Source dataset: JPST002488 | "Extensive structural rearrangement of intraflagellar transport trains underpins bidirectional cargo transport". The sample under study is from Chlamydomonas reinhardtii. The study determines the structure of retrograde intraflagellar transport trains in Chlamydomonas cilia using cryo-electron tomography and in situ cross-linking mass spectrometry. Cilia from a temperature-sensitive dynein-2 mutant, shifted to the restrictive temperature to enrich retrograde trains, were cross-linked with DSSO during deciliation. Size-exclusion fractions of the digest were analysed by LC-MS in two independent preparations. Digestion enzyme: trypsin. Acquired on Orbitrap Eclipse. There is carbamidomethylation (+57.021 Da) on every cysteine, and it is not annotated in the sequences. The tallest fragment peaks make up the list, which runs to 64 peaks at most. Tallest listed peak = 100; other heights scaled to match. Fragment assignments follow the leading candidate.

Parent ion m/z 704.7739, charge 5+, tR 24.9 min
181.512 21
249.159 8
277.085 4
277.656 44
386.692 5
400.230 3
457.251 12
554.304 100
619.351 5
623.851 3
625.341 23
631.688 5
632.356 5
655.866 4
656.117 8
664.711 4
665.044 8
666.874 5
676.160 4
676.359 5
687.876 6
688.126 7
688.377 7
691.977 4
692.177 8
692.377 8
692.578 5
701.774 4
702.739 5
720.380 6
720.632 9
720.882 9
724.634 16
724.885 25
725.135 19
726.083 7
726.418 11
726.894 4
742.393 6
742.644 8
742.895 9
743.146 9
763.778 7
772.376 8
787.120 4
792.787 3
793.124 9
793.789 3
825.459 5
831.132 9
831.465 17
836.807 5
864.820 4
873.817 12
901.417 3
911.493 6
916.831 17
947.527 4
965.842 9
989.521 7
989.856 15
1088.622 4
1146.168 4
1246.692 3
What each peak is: 249.159 (a2); 277.085 (int(EM[Oxidation])); 277.656 (y6^2); 386.692 (y8^2); 400.230 (y4); 457.251 (y5); 554.304 (y6); 625.341 (y7); 631.688 (b17^3); 664.711 (b18^3); 665.044 (b18^3 M+1); 666.874 (b11^2); 691.977 (parent-CH4SO^5); 692.177 (parent-CH4SO^5 M+1); 692.377 (parent-CH4SO^5 M+2); 692.578 (parent-CH4SO^5 M+3); 726.083 (b20^3); 726.418 (b20^3 M+1); 763.778 (b21^3); 772.376 (y8); 792.787 (b22^3); 793.124 (b22^3 M+1); 831.132 (b23^3); 831.465 (b23^3 M+1); 873.817 (b24^3); 901.417 (y9); 916.831 (b25^3); 965.842 (b26^3); 989.521 (b27^3); 989.856 (b27^3 M+1); 1088.622 (b20^2)
Hits: {"YLQVVHDHVLKPGGVLHVLALSDQEM[Oxidation]APGGPAR": "90%"}
PTMs: oxidation on M26; Formula: C157H251N45O45S; Theoretical neutral mass: 3518.8456 Da; Precursor error: -3.6 ppm; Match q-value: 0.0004; Protein match: Methyltransferase domain-containing protein (CHLRE_17g699350v5, A0A2K3CNU8); Observed mass: 3518.833 Da; Residues whose order the peaks leave open: Y1-K11, P12-H17, L19-A20, G30-R33